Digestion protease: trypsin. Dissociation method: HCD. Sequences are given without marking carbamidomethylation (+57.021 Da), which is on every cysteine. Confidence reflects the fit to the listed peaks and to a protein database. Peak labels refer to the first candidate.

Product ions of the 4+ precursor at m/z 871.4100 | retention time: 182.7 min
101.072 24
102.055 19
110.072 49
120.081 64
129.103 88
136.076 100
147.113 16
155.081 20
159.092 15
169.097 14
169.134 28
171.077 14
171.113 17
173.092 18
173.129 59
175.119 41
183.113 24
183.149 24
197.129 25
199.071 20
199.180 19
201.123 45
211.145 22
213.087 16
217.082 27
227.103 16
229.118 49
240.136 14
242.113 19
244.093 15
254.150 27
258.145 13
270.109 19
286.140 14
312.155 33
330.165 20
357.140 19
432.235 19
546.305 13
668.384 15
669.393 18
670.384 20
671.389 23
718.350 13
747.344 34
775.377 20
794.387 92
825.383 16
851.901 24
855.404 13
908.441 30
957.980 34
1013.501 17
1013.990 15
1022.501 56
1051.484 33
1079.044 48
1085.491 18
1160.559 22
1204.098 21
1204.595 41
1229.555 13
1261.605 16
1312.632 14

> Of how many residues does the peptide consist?
31 residues.

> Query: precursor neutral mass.
3481.611 Da [(m/z − 1.00728) × 4].

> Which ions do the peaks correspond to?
[(102.06, "immonium E"), (110.07, "immonium H"), (136.08, "immonium Y"), (155.08, "internal TA-H2O"), (159.09, "immonium W"), (171.11, "internal LG"), (173.09, "internal TA"), (175.12, "y(1)"), (199.07, "internal DT-H2O"), (201.12, "a(2)"), (217.08, "internal DT"), (227.10, "internal PE"), (229.12, "b(2)"), (240.14, "internal SLG-H2O"), (258.15, "internal SLG"), (286.14, "internal LGD"), (312.16, "b(3)-H2O"), (330.17, "b(3)"), (432.24, "y(3)"), (794.39, "y(13)²⁺"), (825.38, "y(6)"), (851.90, "y(14)²⁺"), (908.44, "y(15)²⁺"), (957.98, "y(16)²⁺"), (1013.50, "y(17)-H2O²⁺"), (1013.99, "y(17)-NH3²⁺"), (1022.50, "y(17)²⁺"), (1051.48, "y(8)"), (1079.04, "y(18)²⁺"), (1160.56, "y(19)²⁺"), (1204.10, "y(20)²⁺"), (1204.60, "y(20)²⁺ iso1"), (1261.61, "y(21)²⁺")]

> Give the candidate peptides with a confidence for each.
IDTASLGDSTDSYIEVLDGSRVHPETYEWAR
Conf.: strong